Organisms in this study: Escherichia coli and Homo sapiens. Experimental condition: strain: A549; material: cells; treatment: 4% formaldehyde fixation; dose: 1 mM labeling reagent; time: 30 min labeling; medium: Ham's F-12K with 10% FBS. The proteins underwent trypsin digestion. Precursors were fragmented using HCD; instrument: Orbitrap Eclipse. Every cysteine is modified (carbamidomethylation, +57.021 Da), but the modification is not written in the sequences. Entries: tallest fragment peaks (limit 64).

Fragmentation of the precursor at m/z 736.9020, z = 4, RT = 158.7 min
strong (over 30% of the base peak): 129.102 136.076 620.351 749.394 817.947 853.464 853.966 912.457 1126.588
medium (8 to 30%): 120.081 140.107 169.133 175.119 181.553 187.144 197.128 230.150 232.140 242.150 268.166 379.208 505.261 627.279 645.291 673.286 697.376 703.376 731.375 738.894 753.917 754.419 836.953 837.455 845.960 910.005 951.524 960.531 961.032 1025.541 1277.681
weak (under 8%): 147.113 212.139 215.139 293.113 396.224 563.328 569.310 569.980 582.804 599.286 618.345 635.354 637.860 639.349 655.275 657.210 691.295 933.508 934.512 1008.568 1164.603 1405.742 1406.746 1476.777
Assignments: 175.12 -> y1 +R, 232.14 -> y2 +G, 379.21 -> y3 +F, 563.33 -> y4 +K[+56.0262], 620.35 -> y5 +G, 749.39 -> y6 +E, 912.46 -> y7 +Y, 1025.54 -> y8 +I, 1126.59 -> y9 +T, 230.15 -> b2 +TK, 697.38 -> b13^2+, 753.92 -> b14^2+ +L, 817.95 -> b15^2+ +Q, 853.46 -> b16^2+ +A, 569.31 -> b16^3+, 910.01 -> b17^2+ +L, 960.53 -> b18^2+ +T, 212.14 -> b2-H2O, 951.52 -> b18-H2O^2+, 1008.57 -> b19-NH3^2+, 169.13 -> internal PV-CO, 187.14 -> internal LT-CO, 197.13 -> internal PV, 215.14 -> internal LT, 242.15 -> internal LQ, 293.11 -> internal YE, 120.08 -> immonium F, 136.08 -> immonium Y, 754.42 -> b14^2+ isotope, 853.97 -> b16^2+ isotope, 961.03 -> b18^2+ isotope
Possible peptides: {"TKPVTGNLRPEEALQALTIYEGK[+56.0262]FGR": "90%"}
Modifications: propionylation on K23
Chemical formula: C132H214N36O40
Theoretical neutral mass: 2943.5818 Da
Matched intensity: 70%
Bond coverage: 14 of 25
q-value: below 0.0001
Neutral mass: 2943.579 Da